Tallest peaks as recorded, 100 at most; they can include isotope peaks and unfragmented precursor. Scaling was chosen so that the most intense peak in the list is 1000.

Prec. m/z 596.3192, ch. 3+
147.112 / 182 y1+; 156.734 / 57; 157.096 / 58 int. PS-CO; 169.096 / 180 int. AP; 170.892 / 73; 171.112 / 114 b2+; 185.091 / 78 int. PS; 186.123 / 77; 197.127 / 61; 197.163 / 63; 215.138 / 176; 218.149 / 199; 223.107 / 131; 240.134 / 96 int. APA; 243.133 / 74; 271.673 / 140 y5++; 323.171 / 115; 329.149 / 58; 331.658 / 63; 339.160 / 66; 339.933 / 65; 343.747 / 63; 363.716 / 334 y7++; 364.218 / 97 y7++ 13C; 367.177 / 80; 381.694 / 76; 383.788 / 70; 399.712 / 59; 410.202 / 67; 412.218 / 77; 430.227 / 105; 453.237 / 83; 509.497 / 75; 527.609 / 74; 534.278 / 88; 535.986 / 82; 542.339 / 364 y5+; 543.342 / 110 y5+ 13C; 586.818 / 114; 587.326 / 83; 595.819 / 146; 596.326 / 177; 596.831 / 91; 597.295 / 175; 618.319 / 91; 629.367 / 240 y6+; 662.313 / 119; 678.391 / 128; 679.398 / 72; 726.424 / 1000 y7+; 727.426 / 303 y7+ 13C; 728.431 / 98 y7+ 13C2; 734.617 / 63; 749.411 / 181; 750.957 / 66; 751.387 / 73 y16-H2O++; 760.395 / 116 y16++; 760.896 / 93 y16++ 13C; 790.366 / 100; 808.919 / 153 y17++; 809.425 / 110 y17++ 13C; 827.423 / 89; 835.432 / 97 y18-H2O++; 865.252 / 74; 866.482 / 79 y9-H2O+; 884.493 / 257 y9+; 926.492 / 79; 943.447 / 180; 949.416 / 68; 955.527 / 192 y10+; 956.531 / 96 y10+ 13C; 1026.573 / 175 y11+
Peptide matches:
1) VAPAATSYAAGTPSPAARK [confident]
Elemental formula: C78H127N23O25
Calculated monoisotopic mass: 1785.9373 Da
Precursor error: -0.9 ppm
Intensity explained: 52%
Bonds covered: 9 of 18
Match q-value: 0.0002
Observed mass: 1785.936 Da
Residues whose order the peaks leave open: V1-A2, A4-Y8, G11-T12, P15-R18

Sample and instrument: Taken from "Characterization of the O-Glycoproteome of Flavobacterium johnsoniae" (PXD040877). Sample from Flavobacterium johnsoniae UW101. Digested with trypsin. Acquisition was done on Orbitrap Fusion Lumos.